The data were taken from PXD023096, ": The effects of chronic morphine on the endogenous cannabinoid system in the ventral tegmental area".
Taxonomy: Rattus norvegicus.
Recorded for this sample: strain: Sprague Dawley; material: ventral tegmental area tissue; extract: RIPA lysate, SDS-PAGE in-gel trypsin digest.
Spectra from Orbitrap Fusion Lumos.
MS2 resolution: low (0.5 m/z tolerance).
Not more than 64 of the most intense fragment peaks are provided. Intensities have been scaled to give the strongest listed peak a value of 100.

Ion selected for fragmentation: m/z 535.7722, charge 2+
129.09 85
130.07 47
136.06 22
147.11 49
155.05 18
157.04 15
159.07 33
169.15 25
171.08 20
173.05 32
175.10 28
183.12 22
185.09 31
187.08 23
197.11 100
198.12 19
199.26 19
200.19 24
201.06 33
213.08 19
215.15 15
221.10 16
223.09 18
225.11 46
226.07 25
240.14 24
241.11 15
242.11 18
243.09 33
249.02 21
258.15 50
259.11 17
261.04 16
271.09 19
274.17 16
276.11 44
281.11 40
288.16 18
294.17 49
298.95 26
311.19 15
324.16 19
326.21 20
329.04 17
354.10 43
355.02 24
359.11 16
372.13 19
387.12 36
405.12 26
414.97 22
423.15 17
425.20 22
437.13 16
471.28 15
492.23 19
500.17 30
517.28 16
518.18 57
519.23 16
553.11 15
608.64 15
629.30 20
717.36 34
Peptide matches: {"(pyro)-QLEAQLEEK": "secure"}
Molecular formula: C46H75N11O18
Mass error: +0.6 ppm
Share of listed intensity explained: 33%
Backbone bonds with an ion: 7 of 8
Measured neutral mass: 1069.530 Da
Labelled peaks: 129.09 [y1-H2O+], 147.11 [y1+], 197.11 [a2+], 225.11 [b2+], 276.11 [y2+], 326.21 [a3+], 354.10 [b3+], 359.11 [y6++], 405.12 [y3+], 425.20 [b4+], 518.18 [y4+], 519.23 [y4+ M+1], 629.30 [y5-NH3+], 717.36 [y6+]